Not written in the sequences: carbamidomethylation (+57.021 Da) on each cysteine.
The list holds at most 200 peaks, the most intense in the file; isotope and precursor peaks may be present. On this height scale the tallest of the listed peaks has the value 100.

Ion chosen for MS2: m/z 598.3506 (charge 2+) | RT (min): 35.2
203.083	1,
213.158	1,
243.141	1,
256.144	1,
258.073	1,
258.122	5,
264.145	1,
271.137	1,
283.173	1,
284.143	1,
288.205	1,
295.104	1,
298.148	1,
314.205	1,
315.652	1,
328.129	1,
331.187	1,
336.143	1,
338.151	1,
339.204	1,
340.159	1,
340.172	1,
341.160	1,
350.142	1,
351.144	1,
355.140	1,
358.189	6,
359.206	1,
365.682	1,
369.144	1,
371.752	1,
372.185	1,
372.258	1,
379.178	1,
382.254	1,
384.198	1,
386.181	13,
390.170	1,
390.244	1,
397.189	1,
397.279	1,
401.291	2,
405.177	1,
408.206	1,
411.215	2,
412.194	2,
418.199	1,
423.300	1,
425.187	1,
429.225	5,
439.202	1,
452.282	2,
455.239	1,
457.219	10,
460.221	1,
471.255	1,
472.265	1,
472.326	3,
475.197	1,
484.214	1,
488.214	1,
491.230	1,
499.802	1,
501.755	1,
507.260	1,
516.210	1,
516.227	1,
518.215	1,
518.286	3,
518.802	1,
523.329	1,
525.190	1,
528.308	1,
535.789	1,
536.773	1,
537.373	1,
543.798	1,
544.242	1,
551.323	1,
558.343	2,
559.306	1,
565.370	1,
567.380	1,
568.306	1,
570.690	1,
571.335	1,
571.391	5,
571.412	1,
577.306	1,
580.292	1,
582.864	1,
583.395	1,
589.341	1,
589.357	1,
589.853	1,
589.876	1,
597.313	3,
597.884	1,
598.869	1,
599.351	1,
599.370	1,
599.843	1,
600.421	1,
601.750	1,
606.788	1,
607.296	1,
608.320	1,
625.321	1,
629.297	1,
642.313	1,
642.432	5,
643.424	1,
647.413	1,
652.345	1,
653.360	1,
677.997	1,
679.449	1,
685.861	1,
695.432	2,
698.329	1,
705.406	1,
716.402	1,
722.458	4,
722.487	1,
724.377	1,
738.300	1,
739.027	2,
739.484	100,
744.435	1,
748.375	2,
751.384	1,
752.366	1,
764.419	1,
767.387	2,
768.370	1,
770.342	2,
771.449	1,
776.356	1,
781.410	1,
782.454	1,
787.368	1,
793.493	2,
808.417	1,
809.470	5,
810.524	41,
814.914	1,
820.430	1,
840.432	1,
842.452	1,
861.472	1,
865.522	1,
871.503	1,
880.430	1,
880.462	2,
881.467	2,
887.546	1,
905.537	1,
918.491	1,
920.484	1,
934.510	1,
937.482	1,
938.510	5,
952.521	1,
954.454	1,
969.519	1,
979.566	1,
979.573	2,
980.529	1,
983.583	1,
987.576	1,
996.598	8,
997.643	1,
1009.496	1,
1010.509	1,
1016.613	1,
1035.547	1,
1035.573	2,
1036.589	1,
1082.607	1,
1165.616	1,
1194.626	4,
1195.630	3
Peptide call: AGAWAPAVALLR
Conf.: firm
Could also be: n/a
PTMs: none
Elemental formula: C56H90N16O13
Precursor error: -0.6 ppm
Matched intensity: 59%
Cleavages seen: 8 of 11
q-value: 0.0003
Taxon: Mus musculus
Neutral mass: 1194.687 Da
Cleavage: one end was not made by the enzyme
Residues the ladder does not order: A1-A3, L11-R12
Ion assignments:
ion	m/z
y2	288.205
internal-APAV	339.204
a4	358.189
b4	386.181
internal-VALL	397.279
y3	401.291
a5	429.225
b5-H2O	439.202
b5	457.219
y4	472.326
internal-PAVALL	565.370
y5	571.391
precursor-H2O++	589.341
a7	597.313
b7	625.321
y6	642.432
y7-NH3	722.458
b8	724.377
y7	739.484
y8-NH3	793.493
y8	810.524
y9-NH3	979.573
y9	996.598

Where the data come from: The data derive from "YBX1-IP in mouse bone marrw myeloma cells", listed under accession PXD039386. This one is from Mus musculus. Cell lysis, YBX1 immunoprecipitation, SDS-PAGE, in-gel reduction (DTT), alkylation (iodoacetamide) and trypsin digestion, peptide extraction with acetonitrile/formic acid; LC-MS/MS on Q Exactive HF. Sample conditions: material: bone marrow myeloma cells; treatment: immunoprecipitation with anti-YBX1 antibody; extract: YBX1 immunoprecipitate, in-gel trypsin digest. Enzymatic digestion was performed using trypsin. Spectra were acquired by CID fragmentation; the instrument was Q Exactive HF.